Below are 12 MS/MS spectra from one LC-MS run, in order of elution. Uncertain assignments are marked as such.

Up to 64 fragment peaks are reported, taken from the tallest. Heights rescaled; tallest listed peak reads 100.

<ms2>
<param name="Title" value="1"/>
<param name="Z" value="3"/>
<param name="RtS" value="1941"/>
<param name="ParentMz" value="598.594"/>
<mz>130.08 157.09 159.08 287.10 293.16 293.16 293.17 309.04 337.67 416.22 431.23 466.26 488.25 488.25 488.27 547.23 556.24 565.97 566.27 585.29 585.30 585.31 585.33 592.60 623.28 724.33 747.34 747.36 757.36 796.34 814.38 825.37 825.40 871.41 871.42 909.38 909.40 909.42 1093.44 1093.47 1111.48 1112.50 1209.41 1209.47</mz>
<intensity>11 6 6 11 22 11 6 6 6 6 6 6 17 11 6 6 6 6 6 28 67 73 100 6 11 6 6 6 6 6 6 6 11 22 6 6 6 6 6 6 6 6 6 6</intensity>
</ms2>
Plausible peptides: {"TTGRGPS(ph)ADGGGDPGQQR": "85%", "T(ph)TGRGPSADGGGDPGQQR": "5%"}
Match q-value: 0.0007
Species: Chlamydomonas reinhardtii
Neutral mass: 1792.760 Da
Peaks accounted for (best match): 585.31 (y(5)); 293.16 (y(5)(2+)); 871.41 (y(9)); 287.10 (internal DGGG); 488.25 (y(4)); 416.22 (b(4)); 431.23 (y(3)); 556.24 (b(13)-98(2+)); 747.34 (y(16)-98(2+)); 757.36 (y(7)); 796.34 (y(16)(2+)); 814.38 (y(8)); 825.37 (b(9)-98); 1111.48 (b(13)-98); 1112.50 (b(13)-98 isotope); 1209.47 (b(13))

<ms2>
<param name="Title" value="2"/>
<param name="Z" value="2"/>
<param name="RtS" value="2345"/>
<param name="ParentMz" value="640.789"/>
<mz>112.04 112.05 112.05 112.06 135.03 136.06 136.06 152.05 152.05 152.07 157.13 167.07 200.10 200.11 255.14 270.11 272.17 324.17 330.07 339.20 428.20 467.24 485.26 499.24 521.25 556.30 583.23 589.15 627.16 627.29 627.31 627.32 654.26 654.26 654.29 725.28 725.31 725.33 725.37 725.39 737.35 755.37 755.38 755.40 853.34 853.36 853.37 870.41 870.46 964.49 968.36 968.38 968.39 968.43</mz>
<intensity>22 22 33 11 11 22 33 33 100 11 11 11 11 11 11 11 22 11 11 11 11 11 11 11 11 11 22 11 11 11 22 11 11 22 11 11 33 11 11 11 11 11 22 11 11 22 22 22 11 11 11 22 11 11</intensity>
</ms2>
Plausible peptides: {"AGALDGAAAGSS(ph)PR": "95%"}
Species: Chlamydomonas reinhardtii
Neutral mass: 1279.563 Da
Peaks accounted for: 725.31 (y(7)); 272.17 (y(2)); 583.23 (y(5)); 627.31 (b(8)); 654.26 (y(6)); 755.38 (y(9)-98); 853.36 (y(9)); 870.41 (y(10)-98); 968.38 (y(10)); 200.10 (b(3)); 255.14 (y(2)-17); 627.32 (y(7)-98); 737.35 (b(10)-18); 755.37 (b(10))

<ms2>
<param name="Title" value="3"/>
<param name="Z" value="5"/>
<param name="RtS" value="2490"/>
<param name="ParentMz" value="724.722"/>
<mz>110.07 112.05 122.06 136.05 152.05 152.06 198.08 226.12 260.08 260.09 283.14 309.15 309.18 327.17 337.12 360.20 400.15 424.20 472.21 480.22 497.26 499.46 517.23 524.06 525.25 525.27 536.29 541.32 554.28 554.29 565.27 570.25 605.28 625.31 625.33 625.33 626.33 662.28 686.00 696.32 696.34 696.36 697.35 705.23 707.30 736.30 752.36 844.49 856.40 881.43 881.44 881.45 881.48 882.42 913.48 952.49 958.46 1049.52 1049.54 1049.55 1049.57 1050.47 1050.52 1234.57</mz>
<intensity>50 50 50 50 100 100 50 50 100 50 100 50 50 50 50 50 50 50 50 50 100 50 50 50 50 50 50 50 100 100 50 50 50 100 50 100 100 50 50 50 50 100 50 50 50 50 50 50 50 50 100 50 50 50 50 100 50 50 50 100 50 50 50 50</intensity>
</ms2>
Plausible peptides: {"SDGSAVAAGHS(ph)PSDVHNSGGSGHGGSAFPAGGAAAGHNAR": "35%", "SDGSAVAAGHSPS(ph)DVHNSGGSGHGGSAFPAGGAAAGHNAR": "5%"}
Neutral mass: 3618.574 Da
Peaks accounted for (best match): 497.26 (y(4)); 554.28 (y(5)); 625.31 (y(6)); 696.36 (y(7)); 260.09 (b(3)); 360.20 (y(3)); 400.15 (b(5)-18); 517.23 (b(6)); 525.27 (y(12)(2+)); 570.25 (b(7)-18); 697.35 (y(16)-18(2+)); 707.30 (y(39)(5+)); 881.43 (y(10)); 1049.52 (y(12))

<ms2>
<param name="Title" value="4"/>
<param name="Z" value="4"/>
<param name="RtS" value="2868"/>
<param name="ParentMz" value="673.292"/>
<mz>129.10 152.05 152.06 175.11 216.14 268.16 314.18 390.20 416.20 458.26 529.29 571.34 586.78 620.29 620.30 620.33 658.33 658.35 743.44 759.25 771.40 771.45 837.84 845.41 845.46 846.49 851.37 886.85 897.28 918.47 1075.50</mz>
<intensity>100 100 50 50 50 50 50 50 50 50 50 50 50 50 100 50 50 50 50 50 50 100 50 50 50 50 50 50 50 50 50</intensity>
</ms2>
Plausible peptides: {"SKELAELM(ox)AGGDSDDT(ph)EPKPDSSSK": "45%", "SKELAELM(ox)AGGDS(ph)DDTEPKPDSSSK": "20%", "SKELAELM(ox)AGGDSDDTEPKPDSSS(ph)K": "10%", "SKELAELM(ox)AGGDSDDTEPKPDSS(ph)SK": "10%"}
Species: Chlamydomonas reinhardtii
Neutral mass: 2689.139 Da
Peaks accounted for (best match): 216.14 (b(2)); 390.20 (y(4)-18); 458.26 (b(4)); 586.78 (y(11)-98(2+)); 620.29 (y(6)); 658.35 (b(6)); 886.85 (y(17)(2+)); 918.47 (b(8))

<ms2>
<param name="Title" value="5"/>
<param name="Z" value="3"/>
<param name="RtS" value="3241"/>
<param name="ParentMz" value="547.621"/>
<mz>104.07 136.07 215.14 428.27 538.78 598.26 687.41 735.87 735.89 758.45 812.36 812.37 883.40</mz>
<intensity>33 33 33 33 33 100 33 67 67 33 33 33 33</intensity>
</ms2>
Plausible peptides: {"DGRPGDVDAAELQAVK": "90%"}
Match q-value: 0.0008
Species: Chlamydomonas reinhardtii
Neutral mass: 1639.841 Da
Peaks accounted for: 598.26 (b(6)); 687.41 (y(6)); 758.45 (y(7)); 812.36 (b(8)); 883.40 (b(9))

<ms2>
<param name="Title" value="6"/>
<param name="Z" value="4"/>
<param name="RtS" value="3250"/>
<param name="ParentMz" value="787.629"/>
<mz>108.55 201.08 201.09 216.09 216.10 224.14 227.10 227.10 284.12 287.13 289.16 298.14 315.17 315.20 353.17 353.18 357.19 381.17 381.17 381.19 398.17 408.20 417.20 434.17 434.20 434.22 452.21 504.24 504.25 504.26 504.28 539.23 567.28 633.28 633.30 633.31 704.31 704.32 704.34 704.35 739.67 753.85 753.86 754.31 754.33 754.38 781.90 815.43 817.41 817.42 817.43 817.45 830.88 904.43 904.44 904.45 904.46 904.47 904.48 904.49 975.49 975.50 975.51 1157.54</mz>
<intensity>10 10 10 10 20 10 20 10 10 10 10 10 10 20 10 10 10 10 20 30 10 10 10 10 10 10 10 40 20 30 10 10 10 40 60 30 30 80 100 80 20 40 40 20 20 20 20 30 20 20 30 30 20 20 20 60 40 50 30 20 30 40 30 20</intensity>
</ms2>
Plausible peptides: {"S(ph)SGVGDRRPSQEGLPGPEASQASLAESQGGR": "60%", "SS(ph)GVGDRRPSQEGLPGPEASQASLAESQGGR": "20%", "SSGVGDRRPS(ph)QEGLPGPEASQASLAESQGGR": "5%"}
Neutral mass: 3146.487 Da
Peaks accounted for (best match): 704.34 (y(7)); 633.30 (y(6)); 904.45 (y(9)); 753.85 (b(14)(2+)); 975.49 (y(10)); 504.25 (y(5)); 781.90 (b(16)-98(2+)); 817.41 (y(8)); 830.88 (b(16)(2+)); 289.16 (y(3)); 298.14 (internal PEA); 452.21 (internal PGPEA)

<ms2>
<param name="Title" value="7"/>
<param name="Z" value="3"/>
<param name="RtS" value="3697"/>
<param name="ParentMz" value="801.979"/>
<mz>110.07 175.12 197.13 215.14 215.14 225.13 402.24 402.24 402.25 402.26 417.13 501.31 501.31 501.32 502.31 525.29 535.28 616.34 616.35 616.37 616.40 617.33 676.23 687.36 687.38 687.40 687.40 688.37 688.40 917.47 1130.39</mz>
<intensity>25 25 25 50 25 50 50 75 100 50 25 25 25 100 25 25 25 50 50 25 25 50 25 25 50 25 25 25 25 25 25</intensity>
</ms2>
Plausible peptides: {"ELDMEHYDDS(ph)GDDDADVINR": "70%", "ELDMEHY(ph)DDSGDDDADVINR": "15%"}
Species: Chlamydomonas reinhardtii
Neutral mass: 2402.915 Da
Peaks accounted for (best match): 402.24 (y(3)); 225.13 (b(2)-18); 616.34 (y(5)); 687.38 (y(6)); 110.07 (imm. H); 175.12 (y(1)); 215.14 (a(2)); 501.31 (y(4)); 1130.39 (b(9)-18)

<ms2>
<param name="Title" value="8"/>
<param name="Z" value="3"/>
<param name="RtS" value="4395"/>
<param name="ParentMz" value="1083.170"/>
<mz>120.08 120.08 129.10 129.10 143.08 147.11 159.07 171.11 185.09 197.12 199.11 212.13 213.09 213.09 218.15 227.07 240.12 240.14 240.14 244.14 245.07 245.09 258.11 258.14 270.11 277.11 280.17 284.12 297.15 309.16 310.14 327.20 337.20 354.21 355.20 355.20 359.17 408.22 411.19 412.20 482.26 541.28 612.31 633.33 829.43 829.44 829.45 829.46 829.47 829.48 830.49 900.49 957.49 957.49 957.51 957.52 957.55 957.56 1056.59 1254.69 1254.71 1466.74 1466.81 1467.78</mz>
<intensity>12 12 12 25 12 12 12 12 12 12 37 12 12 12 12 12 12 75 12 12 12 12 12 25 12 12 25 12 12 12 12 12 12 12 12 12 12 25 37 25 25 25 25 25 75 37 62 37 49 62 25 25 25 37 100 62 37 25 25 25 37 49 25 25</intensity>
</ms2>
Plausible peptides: {"GTVAAEKTEY(ph)EDEFMPDPTVGAPVSAADAAK": "30%", "GTVAAEKT(ph)EYEDEFMPDPTVGAPVSAADAAK": "20%", "GT(ph)VAAEKTEYEDEFMPDPTVGAPVSAADAAK": "5%"}
Neutral mass: 3246.488 Da
Peaks accounted for (best match): 240.14 (b(3)-18); 1466.74 (y(16)); 829.44 (y(9)); 957.49 (y(11)); 129.10 (y(1)-18); 633.33 (y(7)); 900.49 (y(10)); 1254.69 (y(14)); 120.08 (imm. F); 218.15 (y(2))

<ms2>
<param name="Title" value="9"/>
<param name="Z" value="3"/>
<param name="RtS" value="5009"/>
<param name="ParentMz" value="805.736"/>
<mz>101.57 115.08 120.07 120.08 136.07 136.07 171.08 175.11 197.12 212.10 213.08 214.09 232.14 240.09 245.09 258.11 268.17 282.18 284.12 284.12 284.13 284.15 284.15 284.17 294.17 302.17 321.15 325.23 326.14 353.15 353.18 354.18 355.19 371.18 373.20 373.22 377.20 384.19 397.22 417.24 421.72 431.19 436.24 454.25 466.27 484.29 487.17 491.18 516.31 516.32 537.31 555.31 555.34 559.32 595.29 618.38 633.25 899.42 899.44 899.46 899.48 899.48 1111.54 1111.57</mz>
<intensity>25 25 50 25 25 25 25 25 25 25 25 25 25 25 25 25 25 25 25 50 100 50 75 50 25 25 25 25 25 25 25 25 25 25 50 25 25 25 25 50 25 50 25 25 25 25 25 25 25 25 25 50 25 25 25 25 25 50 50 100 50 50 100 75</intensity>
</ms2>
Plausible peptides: {"STIAVSLPDAFDSPDGPNDVLER": "90%"}
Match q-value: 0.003
Species: Chlamydomonas reinhardtii
Neutral mass: 2414.186 Da
Peaks accounted for: 284.13 (internal PDA); 899.46 (y(8)); 1111.54 (y(10)); 284.17 (b(3)-18); 373.20 (y(6)(2+)); 417.24 (y(3)); 431.19 (internal PDAF); 302.17 (b(3)); 373.22 (b(4)); 421.72 (y(7)(2+)); 516.31 (y(4)); 633.25 (internal PDAFDS)

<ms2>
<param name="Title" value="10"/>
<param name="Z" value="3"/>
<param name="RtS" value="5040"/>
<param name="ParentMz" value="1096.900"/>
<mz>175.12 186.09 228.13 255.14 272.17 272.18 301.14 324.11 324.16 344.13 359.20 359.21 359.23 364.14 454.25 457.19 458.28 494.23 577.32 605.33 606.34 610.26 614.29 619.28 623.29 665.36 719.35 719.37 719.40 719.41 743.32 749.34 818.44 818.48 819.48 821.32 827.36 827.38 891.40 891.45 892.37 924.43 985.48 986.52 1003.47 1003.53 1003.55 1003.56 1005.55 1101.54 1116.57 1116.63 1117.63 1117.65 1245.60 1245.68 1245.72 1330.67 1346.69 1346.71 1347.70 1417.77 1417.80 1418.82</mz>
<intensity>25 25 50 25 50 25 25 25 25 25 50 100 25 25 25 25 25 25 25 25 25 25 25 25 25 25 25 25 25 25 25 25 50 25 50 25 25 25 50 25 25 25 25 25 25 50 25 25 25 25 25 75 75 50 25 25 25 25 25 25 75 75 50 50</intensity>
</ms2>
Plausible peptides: {"AAEYM(ox)THAPLGSLNSVGGVATEINAVNFVSPR": "90%"}
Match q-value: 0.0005
Species: Chlamydomonas reinhardtii
Neutral mass: 3287.678 Da
Peaks accounted for: 359.21 (y(3)); 1116.63 (y(10)); 1117.63 (y(10) isotope); 1417.77 (y(13)); 272.17 (y(2)); 818.44 (y(7)); 1003.53 (y(9)); 175.12 (y(1)); 255.14 (y(2)-17); 457.19 (internal M(ox)THA); 458.28 (y(4)); 605.33 (y(5)); 614.29 (b(12)-18(2+)); 619.28 (b(6)-64); 623.29 (b(12)(2+)); 665.36 (y(12)-17(2+)); 719.40 (y(6)); 924.43 (b(9)-64); 986.52 (y(9)-17); 1245.68 (y(11)); 1346.71 (y(12))

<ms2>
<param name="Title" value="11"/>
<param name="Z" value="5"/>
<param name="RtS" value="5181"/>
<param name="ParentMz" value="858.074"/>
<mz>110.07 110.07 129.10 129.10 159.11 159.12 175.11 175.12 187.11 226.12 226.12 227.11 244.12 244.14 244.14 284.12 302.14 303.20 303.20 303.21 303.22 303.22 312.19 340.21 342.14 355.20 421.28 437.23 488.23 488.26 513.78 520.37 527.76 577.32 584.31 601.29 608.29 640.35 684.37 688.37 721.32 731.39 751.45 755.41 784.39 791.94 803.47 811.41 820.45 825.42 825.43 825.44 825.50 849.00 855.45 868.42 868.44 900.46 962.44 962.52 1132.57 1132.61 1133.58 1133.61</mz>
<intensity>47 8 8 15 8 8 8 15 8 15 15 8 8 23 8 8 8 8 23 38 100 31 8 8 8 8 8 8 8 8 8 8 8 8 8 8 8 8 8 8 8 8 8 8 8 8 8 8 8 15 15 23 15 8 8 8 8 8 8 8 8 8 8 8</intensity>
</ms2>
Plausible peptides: {"SVDKPIYNHVSGLIDAPEKIESPPILVIEGLHPFYDKR": "60%"}
Neutral mass: 4285.334 Da
Peaks accounted for: 303.22 (y(2)); 175.12 (y(1)); 825.43 (y(6)); 110.07 (imm. H); 159.11 (a(2)); 187.11 (b(2)); 355.20 (internal PEK); 421.28 (internal PPIL); 527.76 (b(9)(2+)); 811.41 (b(15)-17(2+)); 855.45 (b(16)(2+)); 900.46 (b(8)-17); 1132.57 (y(9)); 1133.58 (y(9) isotope)

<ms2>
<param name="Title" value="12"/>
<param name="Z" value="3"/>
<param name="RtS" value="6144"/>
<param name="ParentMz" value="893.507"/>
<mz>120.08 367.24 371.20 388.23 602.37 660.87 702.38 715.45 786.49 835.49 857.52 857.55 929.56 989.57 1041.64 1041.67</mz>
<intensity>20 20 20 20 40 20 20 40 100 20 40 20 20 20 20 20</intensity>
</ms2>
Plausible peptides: {"GIPVGNTPGVLTETTAELAAALTLAAAR": "90%"}
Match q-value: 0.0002
Neutral mass: 2677.499 Da
Peaks accounted for: 786.49 (y(8)); 602.37 (y(6)); 715.45 (y(7)); 857.52 (y(9)); 367.24 (b(4)); 371.20 (y(4)-17); 388.23 (y(4)); 1041.64 (y(11))

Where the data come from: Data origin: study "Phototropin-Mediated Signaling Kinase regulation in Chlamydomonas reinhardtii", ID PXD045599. Taxon: Chlamydomonas reinhardtii. Phosphoproteomics of Chlamydomonas reinhardtii wild type and phototropin mutant cells to find kinases in the phototropin signaling pathway. Cells were dark acclimated and then exposed to blue light. Digest: trypsin. Acquired on TripleTOF 5600.